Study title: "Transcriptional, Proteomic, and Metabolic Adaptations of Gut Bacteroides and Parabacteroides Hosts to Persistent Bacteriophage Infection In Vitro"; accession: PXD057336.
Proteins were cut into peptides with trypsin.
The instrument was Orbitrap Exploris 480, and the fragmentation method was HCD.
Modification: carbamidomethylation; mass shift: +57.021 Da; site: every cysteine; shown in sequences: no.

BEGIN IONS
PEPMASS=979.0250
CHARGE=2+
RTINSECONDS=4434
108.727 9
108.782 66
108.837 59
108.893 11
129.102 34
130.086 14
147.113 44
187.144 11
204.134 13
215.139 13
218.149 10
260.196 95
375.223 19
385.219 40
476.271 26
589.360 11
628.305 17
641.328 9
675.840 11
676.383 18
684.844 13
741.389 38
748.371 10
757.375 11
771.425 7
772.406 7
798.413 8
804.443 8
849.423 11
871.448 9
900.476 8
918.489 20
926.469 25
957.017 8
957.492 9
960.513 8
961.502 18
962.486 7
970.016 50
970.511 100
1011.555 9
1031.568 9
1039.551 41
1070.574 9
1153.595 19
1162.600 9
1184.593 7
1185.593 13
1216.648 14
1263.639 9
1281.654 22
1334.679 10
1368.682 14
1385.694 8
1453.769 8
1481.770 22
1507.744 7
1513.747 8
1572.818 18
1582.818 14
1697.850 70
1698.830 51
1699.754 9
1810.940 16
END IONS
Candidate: RIDNEIGQINQSLTDLK (secure)
Mods: none
Theoretical neutral mass: 1956.0276 Da
Bonds covered: 13 of 16
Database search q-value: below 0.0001
Neutral mass: 1956.035 Da
Residues the ladder does not order: R1-D3, N4-E5
Peak labels: 147.113 = y1; 260.196 = y2; 375.223 = y3; 476.271 = y4; 589.360 = y5; 676.383 = y6; 804.443 = y7; 918.489 = y8; 1031.568 = y9; 1216.648 = y11; 1572.818 = y14; 385.219 = b3; 628.305 = b5; 741.389 = b6; 798.413 = b7; 926.469 = b8; 1039.551 = b9; 1153.595 = b10; 1281.654 = b11; 641.328 = b11++; 1368.682 = b12; 684.844 = b12++; 1481.770 = b13; 1582.818 = b14; 1697.850 = b15; 849.423 = b15++; 1810.940 = b16; 129.102 = y1-H2O; 130.086 = y1-NH3; 900.476 = y8-H2O; 1263.639 = b11-H2O; 675.840 = b12-H2O++; 1011.555 = a9; 1453.769 = a13; 970.016 = p-H2O++; 970.511 = p-NH3++; 187.144 = int(LT-CO); 215.139 = int(LT)